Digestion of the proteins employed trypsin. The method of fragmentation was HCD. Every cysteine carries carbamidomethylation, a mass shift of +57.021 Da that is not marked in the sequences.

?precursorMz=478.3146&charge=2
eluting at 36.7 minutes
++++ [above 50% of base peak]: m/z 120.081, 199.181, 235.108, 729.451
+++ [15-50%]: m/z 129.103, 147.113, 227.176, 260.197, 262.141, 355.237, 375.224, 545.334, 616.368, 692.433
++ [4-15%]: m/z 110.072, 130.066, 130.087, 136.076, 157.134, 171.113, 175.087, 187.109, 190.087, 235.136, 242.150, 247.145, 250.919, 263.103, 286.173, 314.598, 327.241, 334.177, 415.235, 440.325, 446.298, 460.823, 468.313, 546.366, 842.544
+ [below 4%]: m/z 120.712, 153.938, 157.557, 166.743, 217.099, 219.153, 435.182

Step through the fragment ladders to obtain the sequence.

In neutral form, the 2+ precursor at m/z 478.3146 has a mass of 954.615 Da.

The y series goes from the C-terminus, and its starting value is water plus a proton (19.018):
y1 147.113: +128.095 = K
y2 262.141: +115.028 = D
y3 375.224: +113.083 = L/I
y5 545.334: +170.110 = a gap that may be A + V, or G + L/I (this step gives no order)
y6 616.368: +71.034 = A
y7 729.451: +113.083 = L/I
y8 842.544: +113.093 = L/I
What remains between the final y ion and the whole peptide (MH+)? 113.08 = L/I

b series read N-terminus first; origin at a proton (1.007):
b2 227.176: +226.169 = maybe L/I + L/I
b? 468.313: +241.137 = a gap that may be L/I + Q (this step gives no order)

Between the cleavages of b 468.313 and y 545.334, by the precursor mass: 57.02 = G
Between the cleavages of b 468.313 and y 375.224, by the precursor mass: 113.09 = L/I

The spectrum is assigned to LILAGLLDK, calculated mass 954.611 Da. The mass differences alone cannot distinguish L from I.

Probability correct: 0.99
Labelled peaks: 129.103 -> y1-18 | 130.087 -> y1-17 | 147.113 -> y1 | 171.113 -> internal GL | 199.181 -> a2 | 227.176 -> b2 | 242.150 -> internal LAG | 262.141 -> y2 | 355.237 -> internal ILAG | 375.224 -> y3 | 440.325 -> a5 | 468.313 -> b5 | 545.334 -> y5 | 616.368 -> y6 | 729.451 -> y7 | 842.544 -> y8